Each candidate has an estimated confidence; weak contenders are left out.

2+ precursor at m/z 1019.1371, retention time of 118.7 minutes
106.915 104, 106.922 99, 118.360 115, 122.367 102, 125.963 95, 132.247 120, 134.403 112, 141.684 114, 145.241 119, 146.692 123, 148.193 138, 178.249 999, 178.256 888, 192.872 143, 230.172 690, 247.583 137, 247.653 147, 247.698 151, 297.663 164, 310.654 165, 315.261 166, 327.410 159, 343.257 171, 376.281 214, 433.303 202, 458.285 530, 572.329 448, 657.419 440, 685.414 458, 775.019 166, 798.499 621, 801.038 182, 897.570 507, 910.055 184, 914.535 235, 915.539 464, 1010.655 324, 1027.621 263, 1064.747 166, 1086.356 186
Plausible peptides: {"(tmt)-IDNIIVLIGPNNVGK(tmt)": "confident, 99%"}
Modified residues: a TMT 6/10/11-plex tag on the N-terminus and a TMT 6/10/11-plex tag on K15
Molecular formula: C87[13C]8H163N21[15N]2O25
Calculated monoisotopic mass: 2036.2400 Da
Error: +9.7 ppm
Backbone bonds with an ion: 10 of 14
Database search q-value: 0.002
Source protein: ATP-dependent endonuclease of the OLD family-like protein (Dhaf_4449, B8FVQ2)
Residues: 23-37
Neutral mass: 2036.260 Da
Order not shown by the fragments: G9-V13
Peak annotations: 376.28: y1 | 433.30: y2 | 914.54: y7 | 1027.62: y8 | 343.26: b1 | 458.29: b2 | 572.33: b3 | 685.41: b4 | 798.50: b5 | 897.57: b6 | 1010.66: b7 | 315.26: a1 | 657.42: a4 | 230.17: intact tag

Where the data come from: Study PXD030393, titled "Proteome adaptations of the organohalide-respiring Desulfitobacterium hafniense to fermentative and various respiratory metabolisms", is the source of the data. Sample: Desulfitobacterium hafniense DCB-2. Experimental condition: strain: DCB-2; material: cells; extract: OFF-Gel peptide fraction; fraction: 07. The peptides result from digestion with trypsin. How were the spectra acquired? On Orbitrap Fusion Lumos, using HCD.